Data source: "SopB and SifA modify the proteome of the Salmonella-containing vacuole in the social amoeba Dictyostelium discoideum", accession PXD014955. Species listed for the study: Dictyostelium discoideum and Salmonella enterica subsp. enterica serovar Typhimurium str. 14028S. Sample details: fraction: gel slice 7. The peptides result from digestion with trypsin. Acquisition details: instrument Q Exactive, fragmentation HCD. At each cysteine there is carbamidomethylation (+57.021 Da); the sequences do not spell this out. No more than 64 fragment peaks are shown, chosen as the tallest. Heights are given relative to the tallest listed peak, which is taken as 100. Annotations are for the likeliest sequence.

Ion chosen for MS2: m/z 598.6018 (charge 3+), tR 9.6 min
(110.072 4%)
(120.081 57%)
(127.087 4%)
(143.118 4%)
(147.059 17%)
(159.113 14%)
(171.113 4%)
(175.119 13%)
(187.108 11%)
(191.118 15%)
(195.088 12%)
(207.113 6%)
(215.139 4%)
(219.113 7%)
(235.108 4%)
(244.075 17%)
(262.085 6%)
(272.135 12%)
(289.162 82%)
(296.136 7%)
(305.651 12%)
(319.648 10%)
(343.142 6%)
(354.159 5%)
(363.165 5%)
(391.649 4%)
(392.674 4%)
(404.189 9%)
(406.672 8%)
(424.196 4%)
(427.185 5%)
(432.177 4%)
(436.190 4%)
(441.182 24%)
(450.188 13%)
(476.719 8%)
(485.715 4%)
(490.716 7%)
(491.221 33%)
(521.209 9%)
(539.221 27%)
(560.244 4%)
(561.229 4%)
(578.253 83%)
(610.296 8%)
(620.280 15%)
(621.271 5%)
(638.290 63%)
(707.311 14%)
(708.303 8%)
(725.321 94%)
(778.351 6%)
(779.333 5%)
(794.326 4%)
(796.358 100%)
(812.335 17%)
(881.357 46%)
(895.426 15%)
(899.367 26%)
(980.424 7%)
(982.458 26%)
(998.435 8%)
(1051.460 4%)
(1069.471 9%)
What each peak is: no assignments
Interpretation: not identified